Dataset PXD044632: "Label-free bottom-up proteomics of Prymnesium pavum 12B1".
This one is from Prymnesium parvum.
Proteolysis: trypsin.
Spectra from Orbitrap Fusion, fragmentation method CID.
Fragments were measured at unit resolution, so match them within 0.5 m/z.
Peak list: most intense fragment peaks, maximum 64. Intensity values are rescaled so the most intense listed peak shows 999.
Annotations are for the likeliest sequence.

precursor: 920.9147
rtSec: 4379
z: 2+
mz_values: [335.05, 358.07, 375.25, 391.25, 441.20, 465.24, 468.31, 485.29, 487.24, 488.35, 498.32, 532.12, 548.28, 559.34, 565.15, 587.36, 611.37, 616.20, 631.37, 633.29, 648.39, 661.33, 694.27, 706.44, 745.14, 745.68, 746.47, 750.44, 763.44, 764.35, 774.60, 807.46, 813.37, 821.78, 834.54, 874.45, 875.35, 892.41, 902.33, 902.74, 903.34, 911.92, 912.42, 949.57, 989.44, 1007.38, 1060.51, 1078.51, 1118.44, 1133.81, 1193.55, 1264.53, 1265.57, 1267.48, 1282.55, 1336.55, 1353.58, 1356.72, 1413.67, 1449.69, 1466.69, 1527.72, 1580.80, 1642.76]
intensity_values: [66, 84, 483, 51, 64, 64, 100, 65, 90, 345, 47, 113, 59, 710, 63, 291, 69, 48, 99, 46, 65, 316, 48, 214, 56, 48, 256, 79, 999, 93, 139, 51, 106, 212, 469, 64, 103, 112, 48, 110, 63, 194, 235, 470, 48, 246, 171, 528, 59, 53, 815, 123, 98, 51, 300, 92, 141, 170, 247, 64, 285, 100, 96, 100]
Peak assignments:
m/z 375.25: y4
m/z 488.35: y5 +I
m/z 559.34: y6 +A
m/z 706.44: y7 +F
m/z 763.44: y8 +G
m/z 834.54: y9 +A
m/z 949.57: y10 +D
m/z 1193.55: y12 +DE
m/z 1356.72: y13 +Y
m/z 1413.67: y14 +G
m/z 1527.72: y15 +N
m/z 1642.76: y16 +D
m/z 821.78: y16++
m/z 485.29: b5
m/z 648.39: b6 +Y
m/z 892.41: b8 +DE
m/z 1007.38: b9 +D
m/z 1282.55: b12 +AGF
m/z 1353.58: b13 +A
m/z 1466.69: b14 +I
m/z 1580.80: b15 +N
m/z 468.31: b5-NH3
m/z 631.37: b6-NH3
m/z 874.45: b8-H2O
m/z 875.35: b8-NH3
m/z 989.44: b9-H2O
m/z 1118.44: b11-NH3
m/z 1264.53: b12-H2O
m/z 1336.55: b13-NH3
m/z 1449.69: b14-NH3
m/z 746.47: y8-NH3 or b7-NH3
m/z 1060.51: b10-H2O or y11-H2O
m/z 1078.51: y11 or b10
m/z 911.92: parent-H2O++
m/z 764.35: y8 isotope
Likeliest peptide: VVDNGYDEDAGFAINGGK
Assignment confidence: 99%
Also possible: none
Modifications: none; Theoretical neutral mass: 1839.8275 Da; Precursor mass error: -6.9 ppm